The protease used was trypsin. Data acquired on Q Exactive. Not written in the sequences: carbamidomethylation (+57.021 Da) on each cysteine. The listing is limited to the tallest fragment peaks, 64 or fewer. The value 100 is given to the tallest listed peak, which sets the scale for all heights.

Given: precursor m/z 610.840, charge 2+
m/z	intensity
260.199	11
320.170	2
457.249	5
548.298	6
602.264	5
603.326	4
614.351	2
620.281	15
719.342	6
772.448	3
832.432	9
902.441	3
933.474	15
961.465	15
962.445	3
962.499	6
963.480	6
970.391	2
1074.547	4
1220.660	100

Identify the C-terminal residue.
It is lysine (K).

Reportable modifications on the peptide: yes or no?
No, nothing to report.

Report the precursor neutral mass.
By the relation M = (m/z − 1.00728) × 2, M is 1219.665 Da.

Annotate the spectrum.
y2	260.199
b2	320.170
b5-H2O	602.264
b5	620.281
b6	719.342
b7	832.432
a8	933.474
b8	961.465
b9	1074.547
p	1220.660

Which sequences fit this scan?
1. RYNADVIELK (high)

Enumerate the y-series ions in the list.
y2.

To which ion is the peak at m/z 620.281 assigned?
The ion b5 accounts for m/z 620.281: the first 5 residues (RYNAD), charge 1+.